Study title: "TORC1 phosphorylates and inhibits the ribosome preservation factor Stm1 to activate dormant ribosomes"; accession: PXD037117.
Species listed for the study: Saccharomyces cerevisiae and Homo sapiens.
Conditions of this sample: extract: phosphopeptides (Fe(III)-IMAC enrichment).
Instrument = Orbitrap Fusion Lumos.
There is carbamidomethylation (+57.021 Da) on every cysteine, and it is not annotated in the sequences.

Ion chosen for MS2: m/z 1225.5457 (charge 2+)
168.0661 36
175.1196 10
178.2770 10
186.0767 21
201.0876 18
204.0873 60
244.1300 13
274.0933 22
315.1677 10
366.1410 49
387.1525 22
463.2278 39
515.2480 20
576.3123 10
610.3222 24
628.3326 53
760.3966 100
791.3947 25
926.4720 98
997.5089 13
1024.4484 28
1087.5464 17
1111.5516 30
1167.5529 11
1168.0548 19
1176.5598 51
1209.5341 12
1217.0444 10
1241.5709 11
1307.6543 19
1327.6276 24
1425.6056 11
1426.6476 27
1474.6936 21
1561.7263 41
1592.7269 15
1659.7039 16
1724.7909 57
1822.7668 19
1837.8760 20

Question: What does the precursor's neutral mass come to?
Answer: Result 2449.077 Da; calc: (m/z − 1.00728) × 2.

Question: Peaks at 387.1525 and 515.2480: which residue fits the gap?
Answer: A gap of 128.0955 fits lysine (K), residue mass 128.0950.

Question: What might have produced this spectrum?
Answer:
  AEADKIYSFTDNAPS(+79.97)PSIGGSSR	0.99

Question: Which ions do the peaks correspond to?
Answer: 175.12 = y1; 201.09 = b2; 244.13 = a3; 315.17 = ADK internal; 387.15 = b4; 463.23 = y5; 515.25 = b5; 576.31 = y6; 610.32 = b6-H2O; 628.33 = b6; 760.40 = y8; 791.39 = b7; 926.47 = y10-H3PO4; 997.51 = y11-H3PO4; 1024.45 = y10; 1111.55 = y12-H3PO4; 1176.56 = precursor-H3PO4++; 1209.53 = y12; 1217.04 = precursor-NH3++; 1241.57 = b11; 1327.63 = y14-H3PO4; 1425.61 = y14; 1426.65 = b13; 1474.69 = y15-H3PO4; 1561.73 = y16-H3PO4; 1592.73 = b15-H3PO4; 1659.70 = y16; 1724.79 = y17-H3PO4; 1822.77 = y17; 1837.88 = y18-H3PO4

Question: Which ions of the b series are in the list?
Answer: b2, b4, b5, b6, b7, b11 and b13.

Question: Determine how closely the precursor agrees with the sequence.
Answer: The m/z should be 1225.5472 in theory, so the error is -1.2 ppm.

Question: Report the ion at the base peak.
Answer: The ion y8 gives the peak at m/z 760.3966; it corresponds to the last 8 residues (PSIGGSSR), charge 1+.